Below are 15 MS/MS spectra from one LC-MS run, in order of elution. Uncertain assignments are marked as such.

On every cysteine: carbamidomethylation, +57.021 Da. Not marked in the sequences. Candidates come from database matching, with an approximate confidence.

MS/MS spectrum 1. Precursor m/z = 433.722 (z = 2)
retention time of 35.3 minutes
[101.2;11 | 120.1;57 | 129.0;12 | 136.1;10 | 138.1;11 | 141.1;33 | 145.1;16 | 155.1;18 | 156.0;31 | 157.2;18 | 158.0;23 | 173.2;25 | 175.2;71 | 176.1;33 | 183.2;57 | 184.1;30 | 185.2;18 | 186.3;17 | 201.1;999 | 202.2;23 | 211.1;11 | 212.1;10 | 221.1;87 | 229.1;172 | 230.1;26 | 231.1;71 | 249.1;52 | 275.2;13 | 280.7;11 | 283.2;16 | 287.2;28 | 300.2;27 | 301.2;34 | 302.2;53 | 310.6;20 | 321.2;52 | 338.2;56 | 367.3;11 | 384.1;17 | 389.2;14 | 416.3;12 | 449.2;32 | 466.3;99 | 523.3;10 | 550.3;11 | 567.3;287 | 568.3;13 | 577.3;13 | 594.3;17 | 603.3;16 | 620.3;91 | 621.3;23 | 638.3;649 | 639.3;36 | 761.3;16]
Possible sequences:
  DLATQYR: confident
PTMs: none | Calculated mass: 865.4294 Da | Explained intensity: 72%
Annotated peaks:
ion	m/z
y1	175.2
y2	338.2
y3	466.3
y4	567.3
y5	638.3
b2	229.1
b3	300.2
y1-17	158.0
y2-17	321.2
y3-17	449.2
y5-18	620.3
a2	201.1
y4 isotope	568.3
y5 isotope	639.3

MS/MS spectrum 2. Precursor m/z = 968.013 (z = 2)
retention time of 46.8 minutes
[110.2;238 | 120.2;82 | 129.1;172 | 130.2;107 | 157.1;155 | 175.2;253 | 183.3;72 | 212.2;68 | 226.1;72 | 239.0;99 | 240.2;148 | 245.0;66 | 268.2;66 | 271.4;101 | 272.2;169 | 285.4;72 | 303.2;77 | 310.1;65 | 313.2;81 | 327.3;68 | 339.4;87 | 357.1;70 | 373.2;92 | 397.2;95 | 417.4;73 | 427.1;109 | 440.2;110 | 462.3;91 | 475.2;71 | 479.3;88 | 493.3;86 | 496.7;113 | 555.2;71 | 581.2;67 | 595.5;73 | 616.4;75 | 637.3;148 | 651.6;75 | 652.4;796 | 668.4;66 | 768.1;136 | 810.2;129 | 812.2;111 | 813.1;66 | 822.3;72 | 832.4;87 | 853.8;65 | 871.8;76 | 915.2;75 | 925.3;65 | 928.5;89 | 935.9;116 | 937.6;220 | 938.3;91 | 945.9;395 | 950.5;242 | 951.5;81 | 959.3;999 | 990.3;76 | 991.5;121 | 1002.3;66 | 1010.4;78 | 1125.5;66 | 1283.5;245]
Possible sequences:
  RQQGGAIVTVASDAAHTPR: probable
PTMs: none | Calculated mass: 1934.0082 Da | Explained intensity: 43%
Annotated peaks:
ion	m/z
y1	175.2
y2	272.2
y3	373.2
y6	652.4
y11	1125.5
b2	285.4
b8	810.2
b10	1010.4
b13	1283.5
y1-18	157.1
y4-17	493.3
b2-17	268.2
a1	129.1
precursor-18^2	959.3
imm(H)	110.2

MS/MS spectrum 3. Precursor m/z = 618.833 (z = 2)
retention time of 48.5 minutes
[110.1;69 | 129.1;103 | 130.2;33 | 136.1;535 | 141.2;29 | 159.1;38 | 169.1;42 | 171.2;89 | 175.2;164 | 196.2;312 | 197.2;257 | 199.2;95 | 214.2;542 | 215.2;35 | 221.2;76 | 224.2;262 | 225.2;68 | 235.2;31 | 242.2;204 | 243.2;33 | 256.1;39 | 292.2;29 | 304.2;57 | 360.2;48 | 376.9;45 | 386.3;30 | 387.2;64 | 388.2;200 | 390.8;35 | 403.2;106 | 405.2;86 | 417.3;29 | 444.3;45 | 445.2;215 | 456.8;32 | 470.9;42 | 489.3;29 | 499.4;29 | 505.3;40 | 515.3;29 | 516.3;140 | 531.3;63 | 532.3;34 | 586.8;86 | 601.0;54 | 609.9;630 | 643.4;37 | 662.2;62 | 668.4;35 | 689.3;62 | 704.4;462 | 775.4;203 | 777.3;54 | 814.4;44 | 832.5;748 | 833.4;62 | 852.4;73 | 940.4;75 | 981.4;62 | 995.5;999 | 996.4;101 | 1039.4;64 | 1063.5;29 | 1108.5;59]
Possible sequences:
  QLYGASTIVER: confident
PTMs: none | Calculated mass: 1235.6510 Da | Explained intensity: 71%
Annotated peaks:
ion	m/z
y1	175.2
y2	304.2
y3	403.2
y4	516.3
y6	704.4
y7	775.4
y8	832.5
y9	995.5
y10	1108.5
b2	242.2
b3	405.2
y3-17	386.3
y8-18	814.4
b2-18	224.2
b3-18	387.2
b3-17	388.2
b4-18	444.3
b4-17	445.2
b5-18	515.3
a2	214.2
a5	505.3
precursor-18^2	609.9
imm(Y)	136.1
y8 isotope	833.4
y9 isotope	996.4

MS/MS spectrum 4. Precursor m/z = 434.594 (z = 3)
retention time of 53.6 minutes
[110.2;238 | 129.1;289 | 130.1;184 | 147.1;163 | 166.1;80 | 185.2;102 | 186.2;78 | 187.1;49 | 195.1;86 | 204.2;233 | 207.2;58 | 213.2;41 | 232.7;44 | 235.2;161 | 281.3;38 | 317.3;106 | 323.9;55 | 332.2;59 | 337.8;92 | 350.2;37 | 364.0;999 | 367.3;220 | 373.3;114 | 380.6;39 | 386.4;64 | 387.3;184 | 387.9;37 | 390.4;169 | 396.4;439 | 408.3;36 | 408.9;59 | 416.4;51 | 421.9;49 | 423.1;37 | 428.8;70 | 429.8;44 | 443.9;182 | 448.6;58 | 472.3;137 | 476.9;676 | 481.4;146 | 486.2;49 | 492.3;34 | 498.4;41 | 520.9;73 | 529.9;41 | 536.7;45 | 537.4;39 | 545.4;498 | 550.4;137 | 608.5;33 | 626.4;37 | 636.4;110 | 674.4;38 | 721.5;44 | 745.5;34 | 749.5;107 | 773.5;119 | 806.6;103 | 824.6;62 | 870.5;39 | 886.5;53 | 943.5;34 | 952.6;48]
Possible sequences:
  DPHGIRPLVLGK: confident
PTMs: none | Calculated mass: 1300.7616 Da | Explained intensity: 63%
Annotated peaks:
ion	m/z
y1	147.1
y2	204.2
y3	317.3
y4	416.4
y6	626.4
y8^2	448.6
y9	952.6
y9^2	476.9
y10^2	545.4
y10^3	364.0
y11^3	396.4
b2	213.2
b3	350.2
b7	773.5
b7^2	387.3
b8	886.5
b8^2	443.9
b10^3	367.3
y1-18	129.1
b2-18	195.1
b3-18	332.2
a2	185.2
imm(H)	110.2

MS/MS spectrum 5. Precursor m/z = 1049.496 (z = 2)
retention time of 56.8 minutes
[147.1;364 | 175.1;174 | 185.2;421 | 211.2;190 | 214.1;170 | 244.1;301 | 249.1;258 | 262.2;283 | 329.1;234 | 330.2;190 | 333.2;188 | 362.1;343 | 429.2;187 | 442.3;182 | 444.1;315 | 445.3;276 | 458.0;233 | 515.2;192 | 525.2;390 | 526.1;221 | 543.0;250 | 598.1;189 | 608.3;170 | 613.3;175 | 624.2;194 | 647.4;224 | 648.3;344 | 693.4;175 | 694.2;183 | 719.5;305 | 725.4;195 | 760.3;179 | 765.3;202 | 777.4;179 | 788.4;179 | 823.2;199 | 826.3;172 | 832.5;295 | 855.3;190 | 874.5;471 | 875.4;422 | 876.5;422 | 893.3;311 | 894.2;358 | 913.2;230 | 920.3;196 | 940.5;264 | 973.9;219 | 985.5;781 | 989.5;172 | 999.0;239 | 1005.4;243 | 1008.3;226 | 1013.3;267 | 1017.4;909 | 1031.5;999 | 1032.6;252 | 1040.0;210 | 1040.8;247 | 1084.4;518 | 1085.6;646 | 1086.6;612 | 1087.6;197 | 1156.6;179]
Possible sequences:
  TM[+15.9949]IYVTHDQVEAM[+15.9949]TLADK: confident
PTMs: oxidation on M2 and oxidation on M13 | Calculated mass: 2096.9758 Da | Explained intensity: 17%
Annotated peaks:
ion	m/z
y1	147.1
y2	262.2
y3	333.2
y7	765.3
y17^2	999.0
b2	249.1
b3	362.1
b4	525.2
b5	624.2
b6	725.4
y4-17	429.2
precursor-18^2	1040.8

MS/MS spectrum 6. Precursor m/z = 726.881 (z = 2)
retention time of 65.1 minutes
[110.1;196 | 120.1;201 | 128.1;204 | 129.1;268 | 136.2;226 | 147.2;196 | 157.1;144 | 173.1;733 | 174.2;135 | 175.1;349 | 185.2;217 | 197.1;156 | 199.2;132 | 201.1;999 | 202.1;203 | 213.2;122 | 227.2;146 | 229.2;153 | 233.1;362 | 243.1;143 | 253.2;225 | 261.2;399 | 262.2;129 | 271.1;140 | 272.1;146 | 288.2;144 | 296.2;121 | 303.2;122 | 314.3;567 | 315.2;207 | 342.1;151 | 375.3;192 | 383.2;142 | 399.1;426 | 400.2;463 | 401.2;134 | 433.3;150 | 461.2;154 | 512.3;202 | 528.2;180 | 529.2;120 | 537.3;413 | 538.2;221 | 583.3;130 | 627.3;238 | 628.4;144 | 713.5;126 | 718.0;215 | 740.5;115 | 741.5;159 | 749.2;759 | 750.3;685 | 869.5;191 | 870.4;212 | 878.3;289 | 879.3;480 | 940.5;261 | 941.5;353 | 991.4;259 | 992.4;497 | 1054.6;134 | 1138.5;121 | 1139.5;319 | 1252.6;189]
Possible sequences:
  EVLAQSIHNASQR: likely
Annotated peaks:
ion	m/z
y1	175.1
y2	303.2
y4	461.2
b2	229.2
b3	342.1
b7	741.5
b8	878.3
b9	992.4
y1-18	157.1
a2	201.1
a3	314.3
precursor-18^2	718.0
imm(H)	110.1

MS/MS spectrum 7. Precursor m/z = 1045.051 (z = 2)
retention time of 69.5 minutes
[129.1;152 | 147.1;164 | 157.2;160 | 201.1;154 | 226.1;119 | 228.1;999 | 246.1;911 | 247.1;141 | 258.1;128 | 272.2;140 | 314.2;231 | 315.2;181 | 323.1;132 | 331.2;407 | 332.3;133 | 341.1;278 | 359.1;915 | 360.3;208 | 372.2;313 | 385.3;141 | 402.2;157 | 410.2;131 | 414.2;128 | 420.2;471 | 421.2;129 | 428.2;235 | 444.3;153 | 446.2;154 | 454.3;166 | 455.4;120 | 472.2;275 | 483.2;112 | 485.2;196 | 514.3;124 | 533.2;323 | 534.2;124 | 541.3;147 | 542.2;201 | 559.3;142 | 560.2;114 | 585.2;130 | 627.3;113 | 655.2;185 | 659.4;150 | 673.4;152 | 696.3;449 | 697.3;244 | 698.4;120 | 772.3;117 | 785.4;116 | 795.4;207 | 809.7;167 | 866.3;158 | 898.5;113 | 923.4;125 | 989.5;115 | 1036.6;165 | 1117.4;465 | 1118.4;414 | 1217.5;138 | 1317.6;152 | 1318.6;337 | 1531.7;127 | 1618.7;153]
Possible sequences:
  SSALLSGGVTVAGGHVYIGSEK: confident
PTMs: none | Calculated mass: 2088.0851 Da | Explained intensity: 63%
Annotated peaks:
ion	m/z
y4	420.2
y5	533.2
y6	696.3
y7	795.4
y9	989.5
y11	1117.4
y13	1317.6
y13^2	659.4
b3	246.1
b4	359.1
b5	472.2
b6	559.3
b8	673.4
b9	772.3
y1-18	129.1
y2-18	258.1
y4-18	402.2
b3-18	228.1
b4-18	341.1
b5-18	454.3
b6-18	541.3
b8-18	655.2
a4	331.2
a5	444.3
y1 or a2	147.1
b4 isotope	360.3
y4 isotope	421.2
y5 isotope	534.2
y6 isotope	697.3
y11 isotope	1118.4

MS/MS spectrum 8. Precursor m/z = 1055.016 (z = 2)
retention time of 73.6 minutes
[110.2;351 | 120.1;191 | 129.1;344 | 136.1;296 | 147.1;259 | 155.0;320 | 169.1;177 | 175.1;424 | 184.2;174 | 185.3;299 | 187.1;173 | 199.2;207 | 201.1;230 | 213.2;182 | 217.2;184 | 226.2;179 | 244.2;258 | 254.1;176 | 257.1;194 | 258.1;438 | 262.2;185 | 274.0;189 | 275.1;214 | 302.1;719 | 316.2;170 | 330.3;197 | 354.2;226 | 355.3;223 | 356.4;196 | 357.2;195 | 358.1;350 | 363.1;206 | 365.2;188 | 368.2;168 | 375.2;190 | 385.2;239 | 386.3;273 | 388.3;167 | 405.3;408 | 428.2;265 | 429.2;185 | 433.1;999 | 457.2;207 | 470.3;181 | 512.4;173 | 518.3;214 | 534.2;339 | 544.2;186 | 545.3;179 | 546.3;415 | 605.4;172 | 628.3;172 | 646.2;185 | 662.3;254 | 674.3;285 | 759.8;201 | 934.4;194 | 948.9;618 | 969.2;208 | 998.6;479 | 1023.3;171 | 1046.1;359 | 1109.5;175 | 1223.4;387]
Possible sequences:
  VIPGFMIQGGGFNEQMQQK: probable
PTMs: none | Calculated mass: 2108.0183 Da | Explained intensity: 26%
Annotated peaks:
ion	m/z
y1	147.1
y2	275.1
y4	534.2
y5	662.3
y9	1109.5
y11	1223.4
y17^2	948.9
b2	213.2
y1-18	129.1
y2-18	257.1
y3-18	385.2
y3-17	386.3
a2	185.3
precursor-18^2	1046.1
imm(F)	120.1

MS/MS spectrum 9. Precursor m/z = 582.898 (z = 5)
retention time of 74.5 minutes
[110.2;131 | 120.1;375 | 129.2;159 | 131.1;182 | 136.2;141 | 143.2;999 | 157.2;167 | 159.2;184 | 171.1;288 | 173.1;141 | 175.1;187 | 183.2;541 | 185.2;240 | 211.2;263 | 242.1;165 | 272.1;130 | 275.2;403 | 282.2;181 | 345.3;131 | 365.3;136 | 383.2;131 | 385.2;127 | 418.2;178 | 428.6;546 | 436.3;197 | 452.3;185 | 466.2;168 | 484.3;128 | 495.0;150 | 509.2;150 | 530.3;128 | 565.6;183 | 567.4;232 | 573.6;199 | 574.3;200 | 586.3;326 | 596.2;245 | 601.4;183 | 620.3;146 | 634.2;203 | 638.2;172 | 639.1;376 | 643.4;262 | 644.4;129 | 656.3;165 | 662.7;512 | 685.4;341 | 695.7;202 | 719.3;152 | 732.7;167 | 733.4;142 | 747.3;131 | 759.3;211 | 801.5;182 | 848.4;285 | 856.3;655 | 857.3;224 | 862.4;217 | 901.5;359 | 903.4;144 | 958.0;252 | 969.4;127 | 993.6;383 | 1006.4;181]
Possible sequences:
  GIPIATTTAVALAEHHDKDLPYCFNR: confident
PTMs: only the fixed ones | Calculated mass: 2909.4494 Da | Explained intensity: 48%
Annotated peaks:
ion	m/z
y1	175.1
y3	436.3
y4	596.2
y5	759.3
y6	856.3
y6^2	428.6
y7	969.4
y12^2	801.5
y14^2	901.5
y14^3	601.4
y15^2	958.0
y15^3	639.1
y16^2	993.6
y16^3	662.7
b2	171.1
b5	452.3
y1-18	157.2
y2-17	272.1
y3-18	418.2
a2	143.2
imm(H)	110.2
imm(F)	120.1
imm(Y)	136.2
y6 isotope	857.3

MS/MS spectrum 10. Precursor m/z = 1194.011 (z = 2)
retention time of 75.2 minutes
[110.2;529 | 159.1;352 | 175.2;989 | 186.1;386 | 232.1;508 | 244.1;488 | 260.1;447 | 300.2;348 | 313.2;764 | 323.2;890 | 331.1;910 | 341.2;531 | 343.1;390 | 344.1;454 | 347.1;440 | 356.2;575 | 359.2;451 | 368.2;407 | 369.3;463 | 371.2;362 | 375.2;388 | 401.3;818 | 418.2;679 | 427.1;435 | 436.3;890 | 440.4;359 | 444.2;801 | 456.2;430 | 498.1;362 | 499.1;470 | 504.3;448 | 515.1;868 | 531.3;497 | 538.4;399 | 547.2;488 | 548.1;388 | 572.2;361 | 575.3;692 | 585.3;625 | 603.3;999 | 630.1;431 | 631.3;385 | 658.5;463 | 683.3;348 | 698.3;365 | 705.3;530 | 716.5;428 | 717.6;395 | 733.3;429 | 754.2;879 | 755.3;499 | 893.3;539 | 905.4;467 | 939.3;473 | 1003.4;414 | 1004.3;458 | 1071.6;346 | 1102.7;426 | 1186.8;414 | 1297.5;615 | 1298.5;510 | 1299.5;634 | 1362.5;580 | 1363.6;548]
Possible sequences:
  ENSMACVSFPTCPLAM[+15.9949]AEAER: probable
PTMs: oxidation on M16 | Calculated mass: 2386.0062 Da | Explained intensity: 20%
Annotated peaks:
ion	m/z
y1	175.2
y3	375.2
y4	504.3
y5	575.3
y9	1003.4
b2	244.1
b3	331.1
b3-18	313.2
b4-18	444.2
b5-18	515.1

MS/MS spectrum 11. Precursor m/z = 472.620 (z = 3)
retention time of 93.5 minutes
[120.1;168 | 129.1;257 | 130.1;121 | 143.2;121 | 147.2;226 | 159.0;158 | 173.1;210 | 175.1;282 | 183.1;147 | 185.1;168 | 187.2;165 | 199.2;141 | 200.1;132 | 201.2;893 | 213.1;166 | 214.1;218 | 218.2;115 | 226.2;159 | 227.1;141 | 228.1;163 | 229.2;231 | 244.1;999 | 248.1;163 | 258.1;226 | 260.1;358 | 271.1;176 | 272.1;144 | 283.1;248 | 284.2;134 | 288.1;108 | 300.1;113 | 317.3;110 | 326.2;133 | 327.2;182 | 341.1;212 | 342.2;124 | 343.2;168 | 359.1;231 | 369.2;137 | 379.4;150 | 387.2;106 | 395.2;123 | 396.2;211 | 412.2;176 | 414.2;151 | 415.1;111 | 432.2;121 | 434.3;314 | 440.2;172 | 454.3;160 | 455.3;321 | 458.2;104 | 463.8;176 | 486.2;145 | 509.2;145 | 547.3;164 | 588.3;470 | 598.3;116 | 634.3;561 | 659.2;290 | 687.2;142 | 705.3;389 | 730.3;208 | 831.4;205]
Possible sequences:
  VNLIASLASLSVTK: confident
PTMs: none | Calculated mass: 1414.8395 Da | Explained intensity: 20%
Annotated peaks:
ion	m/z
y1	147.2
y2	248.1
y4	434.3
y5	547.3
y6	634.3
y7	705.3
b2	214.1
b3	327.2
b4	440.2
b6	598.3
y1-18	129.1

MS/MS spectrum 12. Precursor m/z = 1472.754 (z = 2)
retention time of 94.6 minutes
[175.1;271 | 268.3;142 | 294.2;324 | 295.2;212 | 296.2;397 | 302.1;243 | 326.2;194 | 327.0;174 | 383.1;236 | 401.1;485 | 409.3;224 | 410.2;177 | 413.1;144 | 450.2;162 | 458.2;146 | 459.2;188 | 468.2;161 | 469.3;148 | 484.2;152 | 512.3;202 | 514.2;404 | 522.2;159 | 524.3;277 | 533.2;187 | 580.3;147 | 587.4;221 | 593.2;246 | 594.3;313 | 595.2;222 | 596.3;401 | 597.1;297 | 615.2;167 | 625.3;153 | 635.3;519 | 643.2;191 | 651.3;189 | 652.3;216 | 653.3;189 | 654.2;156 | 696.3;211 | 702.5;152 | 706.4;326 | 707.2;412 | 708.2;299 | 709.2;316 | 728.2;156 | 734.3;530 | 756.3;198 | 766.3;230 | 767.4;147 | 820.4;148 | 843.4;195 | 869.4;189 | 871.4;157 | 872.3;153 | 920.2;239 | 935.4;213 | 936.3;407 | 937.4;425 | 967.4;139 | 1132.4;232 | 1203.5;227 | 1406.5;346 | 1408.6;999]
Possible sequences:
  ILEPGM[+15.9949]VLTVEPGLYIAPDADVPEAYR: probable
PTMs: oxidation on M6 | Calculated mass: 2943.4940 Da | Explained intensity: 15%
Annotated peaks:
ion	m/z
y1	175.1
y3	409.3
y5	635.3
y6	734.3
y10	1132.4
y11	1203.5
b7	756.3
b8	869.4

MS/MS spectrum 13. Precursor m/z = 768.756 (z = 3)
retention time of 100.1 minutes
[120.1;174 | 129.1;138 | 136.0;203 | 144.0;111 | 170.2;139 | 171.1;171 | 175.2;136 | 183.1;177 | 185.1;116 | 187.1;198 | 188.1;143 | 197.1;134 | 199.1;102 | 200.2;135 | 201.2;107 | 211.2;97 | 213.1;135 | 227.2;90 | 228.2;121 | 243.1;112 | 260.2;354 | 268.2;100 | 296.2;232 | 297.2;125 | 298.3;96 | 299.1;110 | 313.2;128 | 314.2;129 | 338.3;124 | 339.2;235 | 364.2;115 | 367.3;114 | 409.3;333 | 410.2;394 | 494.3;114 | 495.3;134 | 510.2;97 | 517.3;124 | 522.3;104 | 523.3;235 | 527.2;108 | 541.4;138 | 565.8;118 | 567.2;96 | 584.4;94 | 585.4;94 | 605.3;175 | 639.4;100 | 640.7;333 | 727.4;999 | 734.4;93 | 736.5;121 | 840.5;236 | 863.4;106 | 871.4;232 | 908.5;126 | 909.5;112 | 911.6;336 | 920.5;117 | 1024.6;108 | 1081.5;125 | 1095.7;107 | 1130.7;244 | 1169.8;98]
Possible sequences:
  KGFYNCTPIQALALPLTLAGR: probable
PTMs: only the fixed ones | Calculated mass: 2303.2460 Da | Explained intensity: 34%
Annotated peaks:
ion	m/z
y1	175.2
y5	517.3
y7	727.4
y7^2	364.2
y8	840.5
y9	911.6
y10	1024.6
y11	1095.7
b7	871.4
b9	1081.5
b9^2	541.4
b10^2	605.3
b11^2	640.7
imm(F)	120.1
imm(Y)	136.0

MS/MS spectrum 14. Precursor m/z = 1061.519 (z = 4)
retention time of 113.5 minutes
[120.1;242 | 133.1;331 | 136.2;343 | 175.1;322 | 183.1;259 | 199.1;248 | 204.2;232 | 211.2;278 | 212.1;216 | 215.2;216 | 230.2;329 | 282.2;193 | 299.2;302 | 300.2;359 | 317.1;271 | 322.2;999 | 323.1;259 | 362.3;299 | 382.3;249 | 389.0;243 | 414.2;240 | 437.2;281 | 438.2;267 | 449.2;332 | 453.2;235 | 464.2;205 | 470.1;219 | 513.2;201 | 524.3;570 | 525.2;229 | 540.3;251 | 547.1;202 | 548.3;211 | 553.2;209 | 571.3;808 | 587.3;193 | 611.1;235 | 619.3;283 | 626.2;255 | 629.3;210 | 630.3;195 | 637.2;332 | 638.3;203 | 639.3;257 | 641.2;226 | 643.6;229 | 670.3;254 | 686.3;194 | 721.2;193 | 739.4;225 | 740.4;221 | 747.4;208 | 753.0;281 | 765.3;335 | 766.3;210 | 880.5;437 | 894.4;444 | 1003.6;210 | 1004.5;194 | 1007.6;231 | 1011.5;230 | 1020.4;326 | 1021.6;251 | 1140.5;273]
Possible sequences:
  LGEFTVPEHQFVTLEDTPLLGVTQSYSCSLEQISDFR: probable
PTMs: only the fixed ones | Calculated mass: 4242.0467 Da | Explained intensity: 35%
Annotated peaks:
ion	m/z
y1	175.1
y2	322.2
y3	437.2
y4	524.3
y5	637.2
y6	765.3
y7	894.4
y8	1007.6
y12^2	753.0
b3	300.2
b5	548.3
y6-18	747.4
b3-18	282.2
b6-18	629.3
y5-18 or a6	619.3
imm(F)	120.1
imm(Y)	136.2
y4 isotope	525.2
y6 isotope	766.3

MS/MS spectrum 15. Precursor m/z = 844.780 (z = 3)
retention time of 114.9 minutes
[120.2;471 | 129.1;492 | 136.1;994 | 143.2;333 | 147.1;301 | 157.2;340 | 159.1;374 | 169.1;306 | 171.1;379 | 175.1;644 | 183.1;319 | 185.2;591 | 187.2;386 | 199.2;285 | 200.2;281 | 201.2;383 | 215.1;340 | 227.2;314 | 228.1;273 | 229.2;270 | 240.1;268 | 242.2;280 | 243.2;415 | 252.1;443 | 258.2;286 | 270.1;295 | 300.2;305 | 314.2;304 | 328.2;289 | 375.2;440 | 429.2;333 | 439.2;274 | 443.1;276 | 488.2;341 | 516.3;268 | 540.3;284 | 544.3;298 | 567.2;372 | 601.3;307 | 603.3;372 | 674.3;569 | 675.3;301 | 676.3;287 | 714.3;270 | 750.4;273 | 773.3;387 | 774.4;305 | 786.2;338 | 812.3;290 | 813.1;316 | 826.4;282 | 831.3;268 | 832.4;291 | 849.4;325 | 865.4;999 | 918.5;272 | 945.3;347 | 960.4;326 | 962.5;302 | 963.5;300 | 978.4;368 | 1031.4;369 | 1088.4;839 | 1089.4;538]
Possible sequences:
  LLTTDMTSVPATVIGEEVADLSLR with an M+1 precursor: probable
PTMs: none | Calculated mass: 2530.3200 Da | Explained intensity: 32%
Annotated peaks:
ion	m/z
y1	175.1
y3	375.2
y4	488.2
y5	603.3
y6	674.3
y7	773.3
y9	1031.4
y10	1088.4
b2	227.2
b3	328.2
b4	429.2
b5	544.3
b9	962.5
y2-18	270.1
a2	199.2
a3	300.2
y9^2 or a5	516.3
y16-17^2 or y16-18^2	826.4
y10 isotope	1089.4

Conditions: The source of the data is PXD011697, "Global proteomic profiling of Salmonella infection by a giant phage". The sample is from Salmonella phage SPN3US. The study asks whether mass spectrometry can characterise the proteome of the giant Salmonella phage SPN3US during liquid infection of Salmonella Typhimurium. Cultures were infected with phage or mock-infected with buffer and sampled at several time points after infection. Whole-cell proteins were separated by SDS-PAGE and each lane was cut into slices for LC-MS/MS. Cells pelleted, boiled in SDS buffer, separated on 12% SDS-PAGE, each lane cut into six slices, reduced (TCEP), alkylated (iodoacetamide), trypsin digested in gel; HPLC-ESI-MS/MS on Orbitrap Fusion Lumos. Experimental condition: material: cells; medium: M9CA medium with glucose. Digestion enzyme: trypsin. The mass spectrometer used for acquisition was Orbitrap Fusion Lumos. Low-resolution MS/MS; allow 0.5 m/z on fragment masses.